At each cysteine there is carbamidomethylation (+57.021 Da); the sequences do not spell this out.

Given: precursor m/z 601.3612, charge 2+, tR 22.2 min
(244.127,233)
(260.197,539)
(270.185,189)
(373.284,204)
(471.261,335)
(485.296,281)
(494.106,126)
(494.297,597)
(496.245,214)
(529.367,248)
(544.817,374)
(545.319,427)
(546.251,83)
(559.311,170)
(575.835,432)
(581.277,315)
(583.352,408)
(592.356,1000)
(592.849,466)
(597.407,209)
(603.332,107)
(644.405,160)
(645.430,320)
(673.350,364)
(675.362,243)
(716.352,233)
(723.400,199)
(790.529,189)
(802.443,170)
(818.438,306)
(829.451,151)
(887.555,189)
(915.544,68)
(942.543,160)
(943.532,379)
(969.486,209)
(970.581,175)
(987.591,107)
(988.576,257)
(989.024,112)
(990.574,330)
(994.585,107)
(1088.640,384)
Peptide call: LTTDKNGVIIK
Conf.: 99%
Other contenders: none
Modified residues: none
Monoisotopic mass: 1200.7078 Da
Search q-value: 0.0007
Observed mass: 1200.708 Da
Residues the ladder does not order: T3-K5, G7-V8, I10-K11
Ions assigned:
260.197: y2
373.284: y3
529.367: y5
987.591: y9
494.297: y9²⁺
1088.640: y10
544.817: y10²⁺
559.311: b5
673.350: b6
829.451: b8
942.543: b9
970.581: y9-NH3
485.296: y9-H2O²⁺
592.356: prec-H2O²⁺
592.849: prec-NH3²⁺
270.185: GVI internal
545.319: y10²⁺ 13C

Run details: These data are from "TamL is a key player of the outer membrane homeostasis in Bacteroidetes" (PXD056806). The sample under study is from Flavobacterium johnsoniae. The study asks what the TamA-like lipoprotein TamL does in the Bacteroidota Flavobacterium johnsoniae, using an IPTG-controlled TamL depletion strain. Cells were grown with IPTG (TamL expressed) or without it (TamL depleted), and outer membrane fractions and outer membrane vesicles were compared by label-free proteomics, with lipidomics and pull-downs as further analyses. Sample details: medium: CYE medium. Protease for the digest: trypsin. The instrument used was timsTOF Pro.